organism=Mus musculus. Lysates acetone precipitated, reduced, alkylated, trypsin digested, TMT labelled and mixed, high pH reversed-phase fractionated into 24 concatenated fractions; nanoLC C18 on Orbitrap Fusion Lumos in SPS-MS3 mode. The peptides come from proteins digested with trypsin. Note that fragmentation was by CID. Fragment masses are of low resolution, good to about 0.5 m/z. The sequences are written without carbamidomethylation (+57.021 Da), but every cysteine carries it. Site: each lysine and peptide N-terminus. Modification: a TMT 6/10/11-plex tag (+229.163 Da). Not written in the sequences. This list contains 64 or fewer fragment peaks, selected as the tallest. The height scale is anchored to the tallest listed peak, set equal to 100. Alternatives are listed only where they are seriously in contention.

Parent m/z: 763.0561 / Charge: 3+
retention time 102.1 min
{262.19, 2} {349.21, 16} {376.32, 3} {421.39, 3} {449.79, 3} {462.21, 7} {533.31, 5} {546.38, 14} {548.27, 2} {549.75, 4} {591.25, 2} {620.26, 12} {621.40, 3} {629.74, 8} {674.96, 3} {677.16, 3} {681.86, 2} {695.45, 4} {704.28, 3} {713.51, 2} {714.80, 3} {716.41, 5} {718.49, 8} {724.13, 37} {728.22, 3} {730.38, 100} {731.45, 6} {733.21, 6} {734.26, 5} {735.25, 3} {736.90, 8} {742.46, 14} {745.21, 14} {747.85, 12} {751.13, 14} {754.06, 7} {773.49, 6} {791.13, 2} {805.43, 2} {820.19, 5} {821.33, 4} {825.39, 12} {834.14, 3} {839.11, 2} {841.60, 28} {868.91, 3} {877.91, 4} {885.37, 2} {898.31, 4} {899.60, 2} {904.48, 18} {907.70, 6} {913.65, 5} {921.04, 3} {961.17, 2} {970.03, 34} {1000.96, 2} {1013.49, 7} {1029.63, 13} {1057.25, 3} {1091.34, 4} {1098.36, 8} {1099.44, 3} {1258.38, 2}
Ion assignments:
m/z 262.19: y2 +SR
m/z 349.21: y3 +S
m/z 462.21: y4 +L
m/z 533.31: y5 +A
m/z 620.26: y6 +S
m/z 907.70: y9 +SSL
m/z 546.38: y11^2 +PS
m/z 695.45: y13^2 +MS[+79.9663]
m/z 724.13: y14^2 +G
m/z 773.49: y15^2 +V
m/z 742.46: b5
m/z 841.60: b6 +V
m/z 1029.63: b8 +GM
m/z 877.91: b15^2
m/z 970.03: b17^2 +AL
m/z 1013.49: b18^2 +S
m/z 1057.25: b19^2 +S
m/z 716.41: y7-NH3
m/z 674.96: y14-H3PO4^2
m/z 825.39: b14-H2O^2
m/z 904.48: b16-H2O^2
m/z 921.04: b17-H3PO4^2
m/z 730.38: precursor-H3PO4^3
m/z 621.40: y6+i
Best hit: LTNALVGMS[+79.9663]PSSSLSALSSR
Probability: 98%
Close rivals: none
Modifications: phosphorylation on S9; Share of listed intensity explained: 66%; Cleavages seen: 12 of 19; From protein: plus-end-directed kinesin ATPase (Kif1a, A0A087WQE8); Species: Mus musculus; Precursor neutral mass: 2286.146 Da